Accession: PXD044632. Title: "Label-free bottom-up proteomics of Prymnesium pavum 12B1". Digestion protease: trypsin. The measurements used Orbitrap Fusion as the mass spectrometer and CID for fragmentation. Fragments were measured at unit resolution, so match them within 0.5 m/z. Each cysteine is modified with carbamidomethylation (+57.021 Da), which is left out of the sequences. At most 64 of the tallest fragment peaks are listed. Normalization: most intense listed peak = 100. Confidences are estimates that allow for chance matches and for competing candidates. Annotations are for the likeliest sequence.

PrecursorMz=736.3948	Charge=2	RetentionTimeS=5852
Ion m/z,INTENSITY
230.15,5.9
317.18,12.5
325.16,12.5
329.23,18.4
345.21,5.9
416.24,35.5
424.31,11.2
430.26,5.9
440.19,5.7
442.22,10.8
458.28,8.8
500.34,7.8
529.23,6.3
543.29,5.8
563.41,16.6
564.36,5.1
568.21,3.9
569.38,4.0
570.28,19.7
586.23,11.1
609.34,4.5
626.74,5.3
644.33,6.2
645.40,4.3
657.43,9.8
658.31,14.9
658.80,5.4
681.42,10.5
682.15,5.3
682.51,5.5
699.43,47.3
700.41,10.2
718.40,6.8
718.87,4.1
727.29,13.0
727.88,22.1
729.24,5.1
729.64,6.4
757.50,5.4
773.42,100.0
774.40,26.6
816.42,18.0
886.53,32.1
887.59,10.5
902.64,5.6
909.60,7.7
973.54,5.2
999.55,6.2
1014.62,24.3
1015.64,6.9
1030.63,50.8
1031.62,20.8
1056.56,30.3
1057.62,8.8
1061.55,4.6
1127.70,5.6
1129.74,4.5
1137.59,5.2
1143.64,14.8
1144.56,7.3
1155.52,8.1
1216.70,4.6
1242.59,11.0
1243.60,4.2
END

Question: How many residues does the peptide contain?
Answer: 13 amino acid residues.

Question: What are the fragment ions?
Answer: 230.15 b2, 317.18 a3, 329.23 y3, 345.21 b3, 416.24 y4, 430.26 a4, 440.19 b4-18, 458.28 b4, 563.41 y5, 568.21 b5-18, 569.38 b5-17, 586.23 b5, 658.31 y6-18, 681.42 b6-18, 699.43 b6, 700.41 b6 isotope, 727.29 parent-18^2, 773.42 y7, 774.40 y7 isotope, 886.53 y8, 887.59 y8 isotope, 909.60 b8, 1014.62 y9, 1015.64 y9 isotope, 1056.56 b9, 1057.62 b9 isotope, 1127.70 y10, 1143.64 b10, 1144.56 b10 isotope, 1242.59 y11, 1243.60 y11 isotope

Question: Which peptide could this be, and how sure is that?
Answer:
  TQDLQLPIFSPGR | high, 99%

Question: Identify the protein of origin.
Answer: Ion transport domain-containing protein (AB1Y20_002365, A0AB34J8Y3), residues 48 to 60.

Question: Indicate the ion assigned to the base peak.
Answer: The peak at m/z 773.42 is y7: the last 7 residues (PIFSPGR), charge 1+.

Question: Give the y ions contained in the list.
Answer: y3, y4, y5, y7, y8, y9, y10 and y11.

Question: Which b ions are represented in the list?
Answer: b2, b3, b4, b5, b6, b8, b9 and b10.